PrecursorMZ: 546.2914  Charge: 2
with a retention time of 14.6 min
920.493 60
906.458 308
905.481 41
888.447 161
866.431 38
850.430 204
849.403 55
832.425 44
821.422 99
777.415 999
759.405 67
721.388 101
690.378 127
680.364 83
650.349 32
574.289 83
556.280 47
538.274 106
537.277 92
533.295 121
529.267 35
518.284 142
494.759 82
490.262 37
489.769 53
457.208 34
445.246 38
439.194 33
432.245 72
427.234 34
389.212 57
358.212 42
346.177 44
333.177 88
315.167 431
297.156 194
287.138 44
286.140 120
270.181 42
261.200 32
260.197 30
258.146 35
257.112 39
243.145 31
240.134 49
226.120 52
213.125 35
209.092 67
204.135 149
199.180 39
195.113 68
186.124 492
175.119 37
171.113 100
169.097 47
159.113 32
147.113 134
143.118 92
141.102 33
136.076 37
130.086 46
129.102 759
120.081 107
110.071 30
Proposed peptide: QPVSFTVGEK, 98%
Bond coverage: 6 of 9
Source protein: ATP binding protein (Celly_0195, F0RGK5)
Organism: Cellulophaga lytica
Precursor neutral mass: 1090.568 Da
Order not fixed by the main ion series: Q1-P2, V3-S4, G8-E9
Peaks accounted for:
y1: 147.113
y3: 333.177
y4: 432.245
y5: 533.295
y6: 680.364
b2: 226.120
b7: 759.405
y1-H2O: 129.102
y1-NH3: 130.086
y2-H2O: 258.146
y3-H2O: 315.167
b2-NH3: 209.092
immonium F: 120.081

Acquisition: Species listed for the study: Cellulophaga lytica and Pseudosulfitobacter pseudonitzschiae. Digest: trypsin. These are HCD spectra acquired on Orbitrap Exploris 480.